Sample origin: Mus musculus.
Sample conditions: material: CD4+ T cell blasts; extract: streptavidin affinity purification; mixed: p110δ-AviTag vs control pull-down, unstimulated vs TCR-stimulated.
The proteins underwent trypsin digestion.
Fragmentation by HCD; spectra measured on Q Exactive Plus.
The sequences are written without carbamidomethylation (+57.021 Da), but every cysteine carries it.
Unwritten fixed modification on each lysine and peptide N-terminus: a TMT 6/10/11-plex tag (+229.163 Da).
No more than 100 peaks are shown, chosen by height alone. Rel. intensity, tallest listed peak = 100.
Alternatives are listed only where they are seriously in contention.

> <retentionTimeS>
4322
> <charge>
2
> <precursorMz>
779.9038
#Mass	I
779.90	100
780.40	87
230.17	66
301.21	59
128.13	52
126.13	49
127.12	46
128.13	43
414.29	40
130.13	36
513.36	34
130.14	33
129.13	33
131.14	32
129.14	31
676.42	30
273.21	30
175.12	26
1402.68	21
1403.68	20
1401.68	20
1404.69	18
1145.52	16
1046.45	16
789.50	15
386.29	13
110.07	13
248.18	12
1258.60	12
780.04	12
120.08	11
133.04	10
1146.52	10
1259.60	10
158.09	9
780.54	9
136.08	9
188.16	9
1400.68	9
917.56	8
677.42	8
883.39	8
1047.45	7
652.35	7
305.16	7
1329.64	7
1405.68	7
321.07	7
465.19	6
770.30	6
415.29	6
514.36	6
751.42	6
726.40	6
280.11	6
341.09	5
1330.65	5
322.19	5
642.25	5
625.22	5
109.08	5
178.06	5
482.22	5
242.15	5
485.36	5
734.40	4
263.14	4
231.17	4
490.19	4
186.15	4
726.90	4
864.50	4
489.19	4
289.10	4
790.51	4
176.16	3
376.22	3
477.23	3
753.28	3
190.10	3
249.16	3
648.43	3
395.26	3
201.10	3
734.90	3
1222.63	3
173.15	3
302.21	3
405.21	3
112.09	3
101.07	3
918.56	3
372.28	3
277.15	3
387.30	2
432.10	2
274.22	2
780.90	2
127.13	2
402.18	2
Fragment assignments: parent++ = 779.90, parent++ isotope = 780.40, whole tag = 230.17, b1 = 301.21, tag reporter = 128.13, tag reporter = 126.13, tag reporter = 127.12, tag reporter = 128.13, b2 = 414.29, tag reporter = 130.13, b3 = 513.36, tag reporter = 130.14, tag reporter = 129.13, tag reporter = 131.14, tag reporter = 129.14, b4 = 676.42, a1 = 273.21, y1 = 175.12, y8 = 1145.52, y7 = 1046.45, b5 = 789.50, a2 = 386.29, y9 = 1258.60, immonium F = 120.08, immonium C(cam) = 133.04, y8 isotope = 1146.52, y9 isotope = 1259.60, y1-NH3 = 158.09, immonium Y = 136.08, b6 = 917.56, b4 isotope = 677.42, y6 = 883.39, y7 isotope = 1047.45, y2-NH3 = 305.16, int CC = 321.07, y3-NH3 = 465.19, y5 = 770.30, b2 isotope = 415.29, b3 isotope = 514.36, y2 = 322.19, y4 = 642.25, y4-NH3 = 625.22, y3 = 482.22, int LQ = 242.15, a3 = 485.36, int VY = 263.14, whole tag isotope = 231.17, int QC = 289.10, b5 isotope = 790.51, int IVY = 376.22, y5-NH3 = 753.28, int YL-CO = 249.16, a4 = 648.43, b1 isotope = 302.21, int YLQ = 405.21, immonium R-NH3 = 112.09, immonium Q = 101.07, b6 isotope = 918.56, int YL = 277.15, a2 isotope = 387.30, a1 isotope = 274.22, parent++ 2nd isotope = 780.90, tag reporter = 127.13, int LQC = 402.18
Peptide: AIVYLQCCFR (99%)
Modifications: only the fixed ones
Precursor mass error: -4.4 ppm
Share of listed intensity explained: 81%
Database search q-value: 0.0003
Source protein: Unconventional myosin-Va (Myo5a, Q99104)
Taxon: Mus musculus
Precursor neutral mass: 1557.793 Da